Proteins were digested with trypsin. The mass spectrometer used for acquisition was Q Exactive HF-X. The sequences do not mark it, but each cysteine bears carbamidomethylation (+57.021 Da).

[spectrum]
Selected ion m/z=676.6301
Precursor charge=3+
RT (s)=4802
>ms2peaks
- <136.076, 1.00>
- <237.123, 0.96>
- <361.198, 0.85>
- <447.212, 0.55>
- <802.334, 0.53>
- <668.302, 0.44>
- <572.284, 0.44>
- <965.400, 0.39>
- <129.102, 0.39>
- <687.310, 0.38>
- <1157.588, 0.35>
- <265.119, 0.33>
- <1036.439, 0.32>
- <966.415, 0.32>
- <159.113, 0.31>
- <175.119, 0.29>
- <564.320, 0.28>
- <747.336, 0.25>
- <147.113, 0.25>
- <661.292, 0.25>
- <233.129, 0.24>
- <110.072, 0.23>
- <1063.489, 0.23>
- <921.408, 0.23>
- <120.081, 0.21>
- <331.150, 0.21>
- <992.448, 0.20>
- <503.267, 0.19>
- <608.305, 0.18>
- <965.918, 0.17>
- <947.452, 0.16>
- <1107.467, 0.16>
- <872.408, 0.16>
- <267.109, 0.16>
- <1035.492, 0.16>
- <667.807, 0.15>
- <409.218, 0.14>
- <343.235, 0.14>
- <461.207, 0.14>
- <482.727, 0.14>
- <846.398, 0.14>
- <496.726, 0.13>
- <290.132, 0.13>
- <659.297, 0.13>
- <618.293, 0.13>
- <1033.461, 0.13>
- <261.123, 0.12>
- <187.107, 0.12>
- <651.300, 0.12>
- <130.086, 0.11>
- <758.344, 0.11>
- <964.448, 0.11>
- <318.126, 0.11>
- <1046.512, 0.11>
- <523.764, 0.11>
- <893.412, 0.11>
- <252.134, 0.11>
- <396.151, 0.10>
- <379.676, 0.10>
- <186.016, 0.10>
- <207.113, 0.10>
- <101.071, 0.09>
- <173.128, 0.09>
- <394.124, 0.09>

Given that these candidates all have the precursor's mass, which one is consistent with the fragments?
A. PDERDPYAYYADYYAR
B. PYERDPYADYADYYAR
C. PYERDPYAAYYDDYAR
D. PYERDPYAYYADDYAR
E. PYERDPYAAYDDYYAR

E

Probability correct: 99%
Peak assignments:
- immonium Y, 136.076
- y6, 802.334
- y4, 572.284
- y7, 965.400
- y5, 687.310
- y8, 1036.439
- y15^2+ isotope, 966.415
- y1, 175.119
- b5, 661.292
- a2, 233.129
- b9, 1063.489
- b7, 921.408
- b5^2+, 331.150
- b8, 992.448
- y15^2+, 965.918
- y9, 1107.467
- a9, 1035.492
- y3, 409.218
- b7^2+, 461.207
- b8^2+, 496.726
- b2, 261.123
- b6, 758.344
- a8, 964.448
- a7, 893.412
- b6^2+, 379.676
- YDD internal, 394.124